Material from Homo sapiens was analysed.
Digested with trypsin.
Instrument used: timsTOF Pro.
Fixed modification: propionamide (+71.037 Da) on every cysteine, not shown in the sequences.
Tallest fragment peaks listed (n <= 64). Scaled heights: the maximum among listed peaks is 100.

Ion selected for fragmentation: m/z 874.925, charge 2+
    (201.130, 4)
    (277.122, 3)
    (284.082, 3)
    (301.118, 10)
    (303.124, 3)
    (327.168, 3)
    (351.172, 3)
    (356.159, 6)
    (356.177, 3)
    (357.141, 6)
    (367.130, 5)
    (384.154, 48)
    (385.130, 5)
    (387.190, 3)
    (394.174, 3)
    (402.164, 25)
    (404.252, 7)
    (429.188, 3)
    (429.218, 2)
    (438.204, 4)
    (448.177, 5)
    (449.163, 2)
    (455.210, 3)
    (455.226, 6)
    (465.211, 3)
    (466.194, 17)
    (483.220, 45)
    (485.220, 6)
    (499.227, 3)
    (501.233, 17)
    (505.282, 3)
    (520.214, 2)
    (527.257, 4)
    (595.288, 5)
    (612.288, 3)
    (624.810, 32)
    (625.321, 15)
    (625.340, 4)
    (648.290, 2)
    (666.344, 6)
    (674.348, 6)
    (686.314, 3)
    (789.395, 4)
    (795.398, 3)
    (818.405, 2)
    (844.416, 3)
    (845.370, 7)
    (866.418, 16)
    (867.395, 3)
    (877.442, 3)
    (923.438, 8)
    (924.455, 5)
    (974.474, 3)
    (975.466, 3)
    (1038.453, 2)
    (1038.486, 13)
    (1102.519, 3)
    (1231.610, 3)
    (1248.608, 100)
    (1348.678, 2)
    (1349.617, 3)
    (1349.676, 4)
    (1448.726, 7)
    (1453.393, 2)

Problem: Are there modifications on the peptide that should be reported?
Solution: None.

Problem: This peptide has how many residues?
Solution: Its length is 15 residues.

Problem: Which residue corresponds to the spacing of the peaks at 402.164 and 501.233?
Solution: Gap 99.069: valine (V), residue mass 99.068.

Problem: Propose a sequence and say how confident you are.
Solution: NGETVPIDEQFDKEK
How sure: 0.99

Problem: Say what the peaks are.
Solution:
| m/z | ion |
|---|---|
| 301.118 | b3 |
| 384.154 | b4-H2O |
| 385.130 | b4-NH3 |
| 387.190 | int. GETV |
| 402.164 | b4 |
| 404.252 | y3 |
| 483.220 | b5-H2O |
| 501.233 | b5 |
| 624.810 | y10++ |
| 666.344 | y5 |
| 674.348 | y11++ |
| 789.395 | y13++ |
| 866.418 | precursor-NH3++ |
| 923.438 | y7 |
| 1038.486 | y8 |
| 1248.608 | y10 |
| 1448.726 | y12 |

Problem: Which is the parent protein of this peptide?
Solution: Kinesin-1 heavy chain (KIF5B, P33176), residues 370 to 384.

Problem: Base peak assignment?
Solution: m/z 1248.608 is labelled y10, which refers to the last 10 residues (PIDEQFDKEK), charge 1+.

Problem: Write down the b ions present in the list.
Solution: b3, b4 and b5.